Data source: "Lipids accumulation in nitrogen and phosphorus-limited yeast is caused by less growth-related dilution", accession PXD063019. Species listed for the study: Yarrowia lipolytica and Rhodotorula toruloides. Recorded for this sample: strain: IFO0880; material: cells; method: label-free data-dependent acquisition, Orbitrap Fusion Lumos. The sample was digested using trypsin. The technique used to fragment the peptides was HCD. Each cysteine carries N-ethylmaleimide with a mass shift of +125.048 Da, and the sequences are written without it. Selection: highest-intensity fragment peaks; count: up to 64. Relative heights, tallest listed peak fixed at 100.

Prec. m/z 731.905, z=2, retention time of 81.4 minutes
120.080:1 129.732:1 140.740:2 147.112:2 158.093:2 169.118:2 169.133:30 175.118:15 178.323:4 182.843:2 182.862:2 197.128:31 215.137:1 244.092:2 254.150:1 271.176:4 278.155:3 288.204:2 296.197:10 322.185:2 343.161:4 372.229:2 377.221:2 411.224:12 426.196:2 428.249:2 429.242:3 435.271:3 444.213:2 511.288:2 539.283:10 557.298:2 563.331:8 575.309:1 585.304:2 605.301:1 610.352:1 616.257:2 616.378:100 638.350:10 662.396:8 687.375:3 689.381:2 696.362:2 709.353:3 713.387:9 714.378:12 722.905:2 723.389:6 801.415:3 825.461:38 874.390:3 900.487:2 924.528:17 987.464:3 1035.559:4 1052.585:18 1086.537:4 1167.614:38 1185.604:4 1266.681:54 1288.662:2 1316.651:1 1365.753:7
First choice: PVVDQVYVQLFR
Confidence: 99%
Runners-up: none in contention
Chemical formula: C69H107N17O18
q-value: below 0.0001
Precursor neutral mass: 1461.795 Da
Fragment ions:
y10	1266.681
y9	1167.614
y6	825.461
b2	197.128
a2	169.133
y8	1052.585
y7	924.528
y1	175.118
b4	411.224
b5	539.283
b6	638.350
b3	296.197
y5	662.396
y4	563.331
y11	1365.753
p-NH3^2+	723.389
internal VDQ	343.161
y8-NH3	1035.559
y3	435.271
b7	801.415
y2	322.185
p-H2O^2+	722.905
b8	900.487
y1-NH3	158.093
internal DQ	244.092
a5	511.288
y9-H2O^2+	575.309
a6	610.352
immonium F	120.080